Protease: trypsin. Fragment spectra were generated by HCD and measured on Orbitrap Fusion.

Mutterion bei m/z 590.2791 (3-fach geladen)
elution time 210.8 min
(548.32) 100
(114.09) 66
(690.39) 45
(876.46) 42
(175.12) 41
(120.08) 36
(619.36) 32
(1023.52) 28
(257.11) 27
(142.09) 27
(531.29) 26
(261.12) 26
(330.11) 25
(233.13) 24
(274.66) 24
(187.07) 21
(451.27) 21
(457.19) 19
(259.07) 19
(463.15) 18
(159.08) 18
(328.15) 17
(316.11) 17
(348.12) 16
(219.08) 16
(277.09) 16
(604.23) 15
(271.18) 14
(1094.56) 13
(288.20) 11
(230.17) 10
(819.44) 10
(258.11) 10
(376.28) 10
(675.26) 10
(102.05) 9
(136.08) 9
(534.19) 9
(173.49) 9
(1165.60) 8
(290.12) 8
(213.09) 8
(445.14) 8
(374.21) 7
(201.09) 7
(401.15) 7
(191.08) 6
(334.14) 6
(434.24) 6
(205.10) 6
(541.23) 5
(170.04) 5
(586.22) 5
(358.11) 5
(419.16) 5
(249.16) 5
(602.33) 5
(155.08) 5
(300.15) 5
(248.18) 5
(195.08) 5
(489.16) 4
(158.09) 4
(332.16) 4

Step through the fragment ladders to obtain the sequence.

The uncharged mass of the precursor at m/z 590.2791 (3+) is 1767.815 Da.

y ladder as read from the C-terminus, with water plus a proton (19.018) as the base:
y1 175.12: +156.10 = R
y2 288.20: +113.08 = L/I
y3 451.27: +163.07 = Y
y4 548.32: +97.05 = P
y5 619.36: +71.04 = A
y6 690.39: +71.03 = A
y7 819.44: +129.05 = E
y8 876.46: +57.02 = G
y9 1023.52: +147.06 = F
y10 1094.56: +71.04 = A
y11 1165.60: +71.04 = A
Last y ion to MH+: 603.22 = an unresolved gap

The b-ion series, read from the N-terminus, with a start of 1.007 (one proton):
b1 142.09: +141.08 = V with the terminal +42.01
b2 257.11: +115.02 = D
b3 328.15: +71.04 = A
b4 457.19: +129.04 = E
b5 604.23: +147.04 = M(+15.99)
b6 675.26: +71.03 = A

The sequence assigned to this spectrum is (ac)-VDAEM(ox)AAFGEAAPYLR, and its computed mass is 1767.814 Da. Note that the steps do not separate L from I.

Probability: 99%
Fragment assignments: {"175.12": "y1", "288.20": "y2", "451.27": "y3", "548.32": "y4", "274.66": "y4²⁺", "619.36": "y5", "690.39": "y6", "819.44": "y7", "876.46": "y8", "1023.52": "y9", "1094.56": "y10", "1165.60": "y11", "142.09": "b1", "257.11": "b2", "328.15": "b3", "457.19": "b4", "604.23": "b5", "675.26": "b6", "158.09": "y1-NH3", "271.18": "y2-NH3", "434.24": "y3-NH3", "531.29": "y4-NH3", "602.33": "y5-NH3", "586.22": "b5-H2O", "114.09": "a1", "300.15": "a3", "159.08": "internal-DA-CO", "187.07": "internal-DA", "191.08": "internal-M(ox)A-CO", "201.09": "internal-AE", "205.10": "internal-FG", "219.08": "internal-M(ox)A", "233.13": "internal-PY-CO", "258.11": "internal-GEA", "259.07": "internal-EM(ox)-H2O", "261.12": "internal-PY", "277.09": "internal-EM(ox)", "290.12": "internal-M(ox)AA", "316.11": "internal-DAE", "330.11": "internal-AEM(ox)-H2O", "332.16": "internal-APY", "334.14": "internal-FGE", "348.12": "internal-AEM(ox)", "374.21": "internal-PYL", "419.16": "internal-AEM(ox)A", "463.15": "internal-DAEM(ox)", "102.05": "imm(E)", "120.08": "imm(F)", "136.08": "imm(Y)"}